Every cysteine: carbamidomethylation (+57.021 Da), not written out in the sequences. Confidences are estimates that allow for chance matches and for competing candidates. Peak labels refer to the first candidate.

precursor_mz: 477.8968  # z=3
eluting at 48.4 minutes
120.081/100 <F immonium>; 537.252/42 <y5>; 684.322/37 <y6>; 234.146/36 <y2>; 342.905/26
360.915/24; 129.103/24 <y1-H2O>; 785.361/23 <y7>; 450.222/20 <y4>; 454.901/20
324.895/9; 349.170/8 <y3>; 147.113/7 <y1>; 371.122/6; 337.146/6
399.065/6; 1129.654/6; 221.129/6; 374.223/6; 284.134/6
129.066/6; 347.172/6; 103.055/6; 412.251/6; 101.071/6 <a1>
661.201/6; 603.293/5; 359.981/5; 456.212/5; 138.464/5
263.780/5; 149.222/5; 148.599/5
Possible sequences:
1. QKDQFTFSTDSK	firm
Modified residues: none | Molecular formula: C62H94N16O23 | Calculated mass: 1430.6678 Da | Intensity explained: 62% | Bond coverage: 7 of 11 | Taxon: Bacillus subtilis

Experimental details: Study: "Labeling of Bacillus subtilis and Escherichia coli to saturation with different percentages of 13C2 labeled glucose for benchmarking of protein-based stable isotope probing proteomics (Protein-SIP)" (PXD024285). The study's record names Escherichia coli and Bacillus subtilis subsp. subtilis 6051-HGW. Benchmark for protein-based stable isotope probing: Escherichia coli and Bacillus subtilis pure cultures were grown to saturation labeling with glucose in which 0 to 10% was replaced by single-carbon labeled 13C2 glucose (eight levels, triplicate cultures). Proteomes were measured to test algorithms estimating 13C content of peptides. Cell pellets lysed in SDS/DTT buffer at 95 °C, FASP tryptic digestion; 400-800 ng peptides on C18 precolumn and 50 cm PepMap C18 column, 140 min gradient, Q Exactive Plus, MS1 resolution 70,000, data-dependent MS/MS. Sample conditions: strain: ATCC 6051; material: cells; medium: Bacillus minimal medium with glucose; treatment: glucose-2-13C labeling; dose: 0% 13C2 glucose (natural abundance). Proteolytic enzyme: trypsin. The instrument was Q Exactive Plus, and the fragmentation method was HCD.